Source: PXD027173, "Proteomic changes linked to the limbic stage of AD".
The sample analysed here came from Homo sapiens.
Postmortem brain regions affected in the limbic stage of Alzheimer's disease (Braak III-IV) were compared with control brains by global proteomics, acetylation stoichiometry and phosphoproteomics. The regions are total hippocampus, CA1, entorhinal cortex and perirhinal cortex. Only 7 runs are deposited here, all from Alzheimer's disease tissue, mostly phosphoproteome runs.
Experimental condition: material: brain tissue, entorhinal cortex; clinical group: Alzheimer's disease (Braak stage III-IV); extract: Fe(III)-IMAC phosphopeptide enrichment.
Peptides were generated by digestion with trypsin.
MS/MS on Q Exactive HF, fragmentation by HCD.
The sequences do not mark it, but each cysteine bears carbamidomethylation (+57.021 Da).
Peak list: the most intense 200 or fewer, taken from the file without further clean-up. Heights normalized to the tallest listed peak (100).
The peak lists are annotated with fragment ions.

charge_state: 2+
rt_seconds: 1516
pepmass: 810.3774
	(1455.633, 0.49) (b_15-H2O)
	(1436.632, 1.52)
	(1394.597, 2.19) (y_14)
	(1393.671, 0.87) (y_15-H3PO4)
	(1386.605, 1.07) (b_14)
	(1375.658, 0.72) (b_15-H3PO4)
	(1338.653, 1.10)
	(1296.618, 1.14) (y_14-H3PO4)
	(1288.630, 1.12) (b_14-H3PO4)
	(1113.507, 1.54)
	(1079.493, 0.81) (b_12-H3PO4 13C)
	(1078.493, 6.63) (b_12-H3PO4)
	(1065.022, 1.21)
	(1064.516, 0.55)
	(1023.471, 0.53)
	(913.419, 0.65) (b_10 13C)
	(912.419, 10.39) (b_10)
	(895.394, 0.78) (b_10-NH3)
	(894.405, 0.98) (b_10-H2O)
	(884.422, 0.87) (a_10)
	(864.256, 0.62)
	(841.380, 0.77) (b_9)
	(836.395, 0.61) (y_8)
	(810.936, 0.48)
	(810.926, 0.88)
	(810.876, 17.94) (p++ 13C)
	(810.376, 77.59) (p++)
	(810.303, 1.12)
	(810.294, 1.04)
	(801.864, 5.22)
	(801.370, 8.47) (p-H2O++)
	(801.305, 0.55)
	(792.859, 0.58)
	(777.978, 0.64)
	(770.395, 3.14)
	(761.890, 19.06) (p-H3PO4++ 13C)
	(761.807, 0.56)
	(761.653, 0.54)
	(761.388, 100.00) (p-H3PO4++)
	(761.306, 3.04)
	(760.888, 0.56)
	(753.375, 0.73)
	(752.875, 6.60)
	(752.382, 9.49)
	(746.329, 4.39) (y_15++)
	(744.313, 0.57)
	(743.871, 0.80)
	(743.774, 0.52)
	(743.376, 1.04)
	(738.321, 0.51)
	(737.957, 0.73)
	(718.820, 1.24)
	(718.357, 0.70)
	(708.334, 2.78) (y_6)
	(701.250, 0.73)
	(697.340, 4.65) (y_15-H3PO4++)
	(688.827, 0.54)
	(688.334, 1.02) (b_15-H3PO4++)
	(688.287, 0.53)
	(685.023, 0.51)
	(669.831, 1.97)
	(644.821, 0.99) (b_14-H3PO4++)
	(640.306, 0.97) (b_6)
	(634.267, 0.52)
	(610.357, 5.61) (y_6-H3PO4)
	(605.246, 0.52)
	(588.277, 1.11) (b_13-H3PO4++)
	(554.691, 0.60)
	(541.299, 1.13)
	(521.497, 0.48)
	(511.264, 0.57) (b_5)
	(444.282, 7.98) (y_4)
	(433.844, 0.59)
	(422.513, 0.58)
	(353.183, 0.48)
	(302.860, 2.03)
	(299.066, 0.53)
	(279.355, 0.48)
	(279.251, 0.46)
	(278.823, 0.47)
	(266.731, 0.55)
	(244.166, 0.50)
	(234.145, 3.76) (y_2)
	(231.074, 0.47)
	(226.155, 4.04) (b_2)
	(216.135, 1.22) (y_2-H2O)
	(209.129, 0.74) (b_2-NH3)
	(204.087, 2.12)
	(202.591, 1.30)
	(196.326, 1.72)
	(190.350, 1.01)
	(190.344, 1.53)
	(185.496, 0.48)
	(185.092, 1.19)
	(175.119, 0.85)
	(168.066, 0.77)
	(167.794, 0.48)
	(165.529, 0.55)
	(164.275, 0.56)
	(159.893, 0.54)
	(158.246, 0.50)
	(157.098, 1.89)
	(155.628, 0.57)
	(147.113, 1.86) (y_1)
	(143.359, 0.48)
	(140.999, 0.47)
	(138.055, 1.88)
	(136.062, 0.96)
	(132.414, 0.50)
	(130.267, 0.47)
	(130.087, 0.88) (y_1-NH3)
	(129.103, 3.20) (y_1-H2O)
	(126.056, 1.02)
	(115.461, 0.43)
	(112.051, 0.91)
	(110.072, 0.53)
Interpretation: KPGNNEGSGAPS(+79.97)PLSK (fairly confident, 90%)
Modified residues: phosphorylation on S12
Precursor error: +3.1 ppm
Share of listed intensity explained: 78%
Bond coverage: 10 of 15
From protein: Clathrin coat assembly protein AP180 (SNAP91, O60641)
Position in protein: 289-304
Taxon: Homo sapiens
Observed mass: 1618.740 Da